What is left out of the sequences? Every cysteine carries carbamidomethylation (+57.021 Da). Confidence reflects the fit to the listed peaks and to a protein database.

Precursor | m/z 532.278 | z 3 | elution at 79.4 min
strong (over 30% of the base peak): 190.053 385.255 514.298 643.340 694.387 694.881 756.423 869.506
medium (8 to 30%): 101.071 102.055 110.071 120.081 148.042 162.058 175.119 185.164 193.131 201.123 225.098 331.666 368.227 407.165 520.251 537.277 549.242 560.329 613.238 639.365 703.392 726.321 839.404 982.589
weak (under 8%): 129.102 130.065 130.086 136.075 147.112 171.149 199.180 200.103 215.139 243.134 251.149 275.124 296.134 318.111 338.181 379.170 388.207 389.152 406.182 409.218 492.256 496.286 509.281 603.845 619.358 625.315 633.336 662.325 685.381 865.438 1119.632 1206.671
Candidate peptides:
1. (ac)-M(ox)QASHLLLEEPIR (very strong)
Bonds covered: 11 of 12; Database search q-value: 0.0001; Observed mass: 1593.812 Da
Matched peaks: y1 at 175.119, y3 at 385.255, y3^2+ at 193.131, y4 at 514.298, y5 at 643.340, y6 at 756.423, y7 at 869.506, y8 at 982.589, y9^2+ at 560.329, y10 at 1206.671, y10^2+ at 603.845, y11^2+ at 639.365, y12^2+ at 703.392, b1 at 190.053, b2 at 318.111, b3 at 389.152, b5 at 613.238, b6 at 726.321, b7 at 839.404, y3-NH3 at 368.227, y4-H2O at 496.286, y12-H2O^2+ at 694.387, y12-NH3^2+ at 694.881, b5-CH4SO at 549.242, b6-CH4SO at 662.325, a1 at 162.058, internal QA at 200.103, internal LE-CO at 215.139, internal SH at 225.098, internal LE at 243.134, internal HL at 251.149, internal ASH at 296.134, internal SHL at 338.181, internal ASHL at 409.218, Q immonium at 101.071, E immonium at 102.055, H immonium at 110.071

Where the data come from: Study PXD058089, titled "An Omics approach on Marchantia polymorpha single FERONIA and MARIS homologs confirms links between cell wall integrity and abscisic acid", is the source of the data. Biological source: Marchantia polymorpha. The sample: run type: fraction series; material: thallus with rhizoids; pooled conditions: Tak-1, Tak-2, Mpfer-1, Mpmri-1; extract: strong cation exchange fractionation; fraction: SCX fraction 6. Digestion protease: trypsin. Note that the data were acquired on Q Exactive Plus with HCD fragmentation.